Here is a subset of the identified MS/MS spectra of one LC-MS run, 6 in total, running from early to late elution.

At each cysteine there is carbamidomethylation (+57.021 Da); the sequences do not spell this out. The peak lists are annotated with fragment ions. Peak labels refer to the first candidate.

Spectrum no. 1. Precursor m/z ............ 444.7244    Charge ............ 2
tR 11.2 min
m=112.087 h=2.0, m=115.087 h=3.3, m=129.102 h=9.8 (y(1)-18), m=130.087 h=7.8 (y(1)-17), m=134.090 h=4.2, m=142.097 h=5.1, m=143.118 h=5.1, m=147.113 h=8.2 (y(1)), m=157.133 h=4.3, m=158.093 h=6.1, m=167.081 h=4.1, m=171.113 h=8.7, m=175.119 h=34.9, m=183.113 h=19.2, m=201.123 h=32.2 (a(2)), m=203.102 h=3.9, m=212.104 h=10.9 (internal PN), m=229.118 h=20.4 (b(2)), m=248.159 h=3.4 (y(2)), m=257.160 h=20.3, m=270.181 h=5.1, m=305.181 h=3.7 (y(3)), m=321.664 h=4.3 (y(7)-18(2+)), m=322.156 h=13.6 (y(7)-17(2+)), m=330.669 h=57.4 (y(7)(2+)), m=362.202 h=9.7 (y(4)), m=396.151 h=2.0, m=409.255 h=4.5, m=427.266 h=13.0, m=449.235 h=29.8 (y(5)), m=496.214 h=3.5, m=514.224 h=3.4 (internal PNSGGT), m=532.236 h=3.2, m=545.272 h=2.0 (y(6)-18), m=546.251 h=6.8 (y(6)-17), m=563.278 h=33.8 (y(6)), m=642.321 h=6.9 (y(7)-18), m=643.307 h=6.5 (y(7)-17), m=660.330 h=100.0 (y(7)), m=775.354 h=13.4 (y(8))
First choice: IDPNSGGTK (99%)
Modified residues: none
Bonds covered: 8 of 8
Precursor neutral mass: 887.434 Da

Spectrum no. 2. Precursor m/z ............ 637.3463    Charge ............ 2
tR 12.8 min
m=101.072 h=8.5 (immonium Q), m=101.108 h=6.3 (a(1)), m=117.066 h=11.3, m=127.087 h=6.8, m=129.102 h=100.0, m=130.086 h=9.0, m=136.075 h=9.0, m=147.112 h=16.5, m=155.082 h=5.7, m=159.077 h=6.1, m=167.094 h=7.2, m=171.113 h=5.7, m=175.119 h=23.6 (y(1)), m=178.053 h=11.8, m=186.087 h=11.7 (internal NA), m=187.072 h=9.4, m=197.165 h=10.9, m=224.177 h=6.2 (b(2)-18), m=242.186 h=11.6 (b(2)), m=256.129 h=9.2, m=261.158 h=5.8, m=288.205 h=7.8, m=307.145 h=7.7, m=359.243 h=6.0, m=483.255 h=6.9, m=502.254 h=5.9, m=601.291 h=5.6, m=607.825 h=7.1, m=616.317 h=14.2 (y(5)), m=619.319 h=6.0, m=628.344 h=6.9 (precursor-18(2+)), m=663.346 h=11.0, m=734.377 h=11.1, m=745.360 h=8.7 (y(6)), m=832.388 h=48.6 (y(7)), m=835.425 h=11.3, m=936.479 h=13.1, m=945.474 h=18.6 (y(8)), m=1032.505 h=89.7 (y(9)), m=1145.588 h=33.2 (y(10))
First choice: KLSISEQNAQR (99%)
Modified residues: none
Bonds covered: 7 of 10
Precursor neutral mass: 1272.678 Da

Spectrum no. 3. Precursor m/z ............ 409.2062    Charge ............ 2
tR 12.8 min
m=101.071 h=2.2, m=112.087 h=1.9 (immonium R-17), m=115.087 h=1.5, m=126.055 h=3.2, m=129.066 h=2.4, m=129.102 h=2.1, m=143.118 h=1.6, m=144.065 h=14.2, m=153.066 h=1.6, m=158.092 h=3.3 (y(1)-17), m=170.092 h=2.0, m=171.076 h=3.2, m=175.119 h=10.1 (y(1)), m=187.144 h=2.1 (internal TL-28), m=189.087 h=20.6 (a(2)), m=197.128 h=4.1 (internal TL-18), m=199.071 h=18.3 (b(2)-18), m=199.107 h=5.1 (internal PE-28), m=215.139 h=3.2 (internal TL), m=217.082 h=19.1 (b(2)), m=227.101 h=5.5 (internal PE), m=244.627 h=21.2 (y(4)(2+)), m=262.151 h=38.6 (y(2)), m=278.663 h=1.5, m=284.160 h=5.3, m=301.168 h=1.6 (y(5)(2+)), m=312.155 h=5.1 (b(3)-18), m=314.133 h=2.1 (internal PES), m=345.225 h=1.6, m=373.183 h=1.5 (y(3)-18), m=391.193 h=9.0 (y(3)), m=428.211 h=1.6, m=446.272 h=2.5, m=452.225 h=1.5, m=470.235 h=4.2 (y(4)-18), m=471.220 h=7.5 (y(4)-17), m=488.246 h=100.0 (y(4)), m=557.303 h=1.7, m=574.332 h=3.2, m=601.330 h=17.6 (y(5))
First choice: DTLPESR (99%)
Modified residues: none
Bonds covered: 5 of 6
Precursor neutral mass: 816.398 Da

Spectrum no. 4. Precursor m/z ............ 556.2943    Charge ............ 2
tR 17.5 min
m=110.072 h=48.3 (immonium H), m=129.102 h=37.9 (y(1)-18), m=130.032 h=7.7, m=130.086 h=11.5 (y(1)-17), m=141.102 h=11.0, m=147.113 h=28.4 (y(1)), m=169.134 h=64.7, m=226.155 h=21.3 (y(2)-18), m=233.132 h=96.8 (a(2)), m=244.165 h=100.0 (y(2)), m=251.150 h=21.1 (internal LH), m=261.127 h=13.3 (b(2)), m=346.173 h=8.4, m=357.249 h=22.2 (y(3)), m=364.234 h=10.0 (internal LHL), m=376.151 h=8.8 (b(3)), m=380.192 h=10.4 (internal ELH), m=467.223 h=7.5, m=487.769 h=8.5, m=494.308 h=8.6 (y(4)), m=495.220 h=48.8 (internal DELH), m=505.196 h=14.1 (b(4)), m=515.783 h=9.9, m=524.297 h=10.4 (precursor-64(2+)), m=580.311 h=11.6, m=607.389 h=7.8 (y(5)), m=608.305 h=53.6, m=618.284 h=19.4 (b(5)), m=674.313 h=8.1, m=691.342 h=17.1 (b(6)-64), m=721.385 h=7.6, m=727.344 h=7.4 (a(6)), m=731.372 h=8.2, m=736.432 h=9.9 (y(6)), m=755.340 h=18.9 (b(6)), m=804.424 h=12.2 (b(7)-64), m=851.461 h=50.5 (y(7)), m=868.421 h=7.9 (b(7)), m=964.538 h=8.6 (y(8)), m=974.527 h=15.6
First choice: M[Oxidation]IDELHLPK (99%)
Modified residues: oxidation on M1
Bonds covered: 8 of 8
Precursor neutral mass: 1110.574 Da

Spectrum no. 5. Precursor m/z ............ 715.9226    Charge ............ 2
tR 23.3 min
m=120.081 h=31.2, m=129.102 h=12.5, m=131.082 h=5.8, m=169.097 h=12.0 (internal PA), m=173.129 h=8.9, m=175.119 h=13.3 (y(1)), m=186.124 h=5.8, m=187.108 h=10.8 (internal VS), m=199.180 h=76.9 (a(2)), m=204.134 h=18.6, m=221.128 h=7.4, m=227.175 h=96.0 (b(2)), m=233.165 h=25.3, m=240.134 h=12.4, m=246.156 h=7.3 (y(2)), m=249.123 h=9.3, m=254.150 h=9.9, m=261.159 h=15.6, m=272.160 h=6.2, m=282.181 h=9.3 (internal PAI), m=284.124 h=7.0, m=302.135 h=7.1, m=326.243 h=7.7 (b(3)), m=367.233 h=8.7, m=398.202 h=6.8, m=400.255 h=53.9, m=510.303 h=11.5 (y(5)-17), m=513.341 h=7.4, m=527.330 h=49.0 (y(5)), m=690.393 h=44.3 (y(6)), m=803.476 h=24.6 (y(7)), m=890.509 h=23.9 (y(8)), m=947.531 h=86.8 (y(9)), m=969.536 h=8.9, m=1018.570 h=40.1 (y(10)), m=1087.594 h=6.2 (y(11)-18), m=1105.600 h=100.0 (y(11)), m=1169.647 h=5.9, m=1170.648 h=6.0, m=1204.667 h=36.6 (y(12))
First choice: LLVSAGSLYPAIAR (99%)
Modified residues: none
Bonds covered: 10 of 13
Precursor neutral mass: 1429.831 Da
Probable second peptide in the scan: IFTVDNNLLPVGK, 2+, precursor 715.41. Ions: 204.13: y(2); 261.16: b(2); 400.26: y(4); 513.34: y(5); 969.54: y(9); 1169.65: y(11)

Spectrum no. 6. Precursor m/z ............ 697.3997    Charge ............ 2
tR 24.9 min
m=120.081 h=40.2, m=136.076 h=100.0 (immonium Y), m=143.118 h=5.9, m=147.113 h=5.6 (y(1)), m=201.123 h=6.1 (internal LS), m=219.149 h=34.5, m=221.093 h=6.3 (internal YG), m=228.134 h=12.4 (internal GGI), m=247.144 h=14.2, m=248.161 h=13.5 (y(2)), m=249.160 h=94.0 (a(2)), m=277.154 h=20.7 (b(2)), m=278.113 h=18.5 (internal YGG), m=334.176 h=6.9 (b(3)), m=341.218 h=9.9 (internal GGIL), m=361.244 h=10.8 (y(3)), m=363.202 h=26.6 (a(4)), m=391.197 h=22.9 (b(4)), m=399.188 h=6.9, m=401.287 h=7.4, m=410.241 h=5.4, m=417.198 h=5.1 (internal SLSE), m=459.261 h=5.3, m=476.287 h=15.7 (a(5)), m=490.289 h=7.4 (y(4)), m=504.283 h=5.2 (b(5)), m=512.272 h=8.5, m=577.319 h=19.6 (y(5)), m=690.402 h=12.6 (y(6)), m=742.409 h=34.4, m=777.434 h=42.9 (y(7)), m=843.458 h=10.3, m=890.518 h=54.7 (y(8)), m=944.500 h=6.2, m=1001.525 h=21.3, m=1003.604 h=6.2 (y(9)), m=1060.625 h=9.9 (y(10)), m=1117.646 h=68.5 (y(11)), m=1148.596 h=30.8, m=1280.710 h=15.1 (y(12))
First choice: IYGGILSLSEITK (99%)
Modified residues: none
Bonds covered: 12 of 12
Precursor neutral mass: 1392.785 Da

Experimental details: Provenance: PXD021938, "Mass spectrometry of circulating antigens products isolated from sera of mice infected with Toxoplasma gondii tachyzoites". The study looks for circulating Toxoplasma gondii antigens in the serum of mice with acute infection with the virulent RH strain. Serum taken 60 h after challenge was immunoprecipitated with anti-excretory-secretory antigen serum and the pulled-down proteins were identified by LC-MS/MS. The single run holds this one pull-down. Serum collected 60 h post-infection was depleted of antibodies with Protein G agarose, immunoprecipitated with anti-ESA mouse serum on Protein G beads, separated by 10% SDS-PAGE, and analysed by LC-MS/MS on a Q Exactive HF. Experimental condition: organism: Mus musculus infected with Toxoplasma gondii; material: serum; treatment: infection with T. gondii RH tachyzoites; time: 60 h post-infection; extract: immunoprecipitation with anti-ESA mouse serum, SDS-PAGE. Enzymatic digestion was performed using trypsin. Which instrument? Q Exactive HF.